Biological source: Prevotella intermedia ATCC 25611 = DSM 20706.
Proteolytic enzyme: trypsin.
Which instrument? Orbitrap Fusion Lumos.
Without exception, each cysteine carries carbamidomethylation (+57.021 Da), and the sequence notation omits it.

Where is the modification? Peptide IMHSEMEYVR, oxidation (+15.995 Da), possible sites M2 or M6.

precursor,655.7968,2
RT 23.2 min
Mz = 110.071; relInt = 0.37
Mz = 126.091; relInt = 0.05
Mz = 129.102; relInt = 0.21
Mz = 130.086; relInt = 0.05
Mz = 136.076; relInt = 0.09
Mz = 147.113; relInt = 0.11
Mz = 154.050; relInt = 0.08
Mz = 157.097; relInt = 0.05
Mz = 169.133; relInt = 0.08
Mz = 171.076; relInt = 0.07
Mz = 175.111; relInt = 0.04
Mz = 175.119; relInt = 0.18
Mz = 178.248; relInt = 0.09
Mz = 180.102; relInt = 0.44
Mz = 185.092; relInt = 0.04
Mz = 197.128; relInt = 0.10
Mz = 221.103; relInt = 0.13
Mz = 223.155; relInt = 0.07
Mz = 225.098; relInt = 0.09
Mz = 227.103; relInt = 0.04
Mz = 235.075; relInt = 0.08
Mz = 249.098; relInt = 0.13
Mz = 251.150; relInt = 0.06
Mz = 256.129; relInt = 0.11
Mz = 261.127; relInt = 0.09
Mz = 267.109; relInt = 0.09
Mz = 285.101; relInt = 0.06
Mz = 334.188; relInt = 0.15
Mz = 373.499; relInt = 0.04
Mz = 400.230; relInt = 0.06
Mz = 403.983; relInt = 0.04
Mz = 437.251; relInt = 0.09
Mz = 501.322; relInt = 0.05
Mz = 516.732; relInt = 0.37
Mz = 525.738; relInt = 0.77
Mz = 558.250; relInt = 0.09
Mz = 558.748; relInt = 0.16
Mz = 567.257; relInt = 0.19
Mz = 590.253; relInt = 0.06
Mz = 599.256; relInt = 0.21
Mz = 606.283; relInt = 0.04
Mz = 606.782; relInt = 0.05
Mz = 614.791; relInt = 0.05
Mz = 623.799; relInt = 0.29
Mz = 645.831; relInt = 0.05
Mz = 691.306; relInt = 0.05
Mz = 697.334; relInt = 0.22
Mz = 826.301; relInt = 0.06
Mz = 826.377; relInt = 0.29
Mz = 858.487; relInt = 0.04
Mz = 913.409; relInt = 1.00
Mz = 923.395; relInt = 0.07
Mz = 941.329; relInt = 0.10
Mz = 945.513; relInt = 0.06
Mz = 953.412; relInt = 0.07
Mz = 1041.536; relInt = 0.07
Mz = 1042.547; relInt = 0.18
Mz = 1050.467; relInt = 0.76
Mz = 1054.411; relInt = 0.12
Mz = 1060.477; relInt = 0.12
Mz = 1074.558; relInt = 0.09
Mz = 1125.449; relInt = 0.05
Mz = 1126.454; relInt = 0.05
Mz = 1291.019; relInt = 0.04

The site that agrees with y8++ at 525.738, y7 at 913.409 and y8 at 1050.467 is M2 and not M6. The modification is located at M2, i.e. IM[+15.9949]HSEMEYVR.

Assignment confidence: 99%
Ions assigned: 110.071 [imm(H)], 136.076 [imm(Y)], 175.119 [y1], 197.128 [b2-CH4SO], 225.098 [int(HS)], 261.127 [b2], 285.101 [int(M[+15.9949]H)], 334.188 [b3-CH4SO], 437.251 [y3], 516.732 [y8-H2O++], 525.738 [y8++], 567.257 [y9-CH4SO++], 590.253 [y9-H2O++], 599.256 [y9++], 623.799 [precursor-CH4SO++], 697.334 [y5], 826.377 [y6], 913.409 [y7], 1050.467 [y8]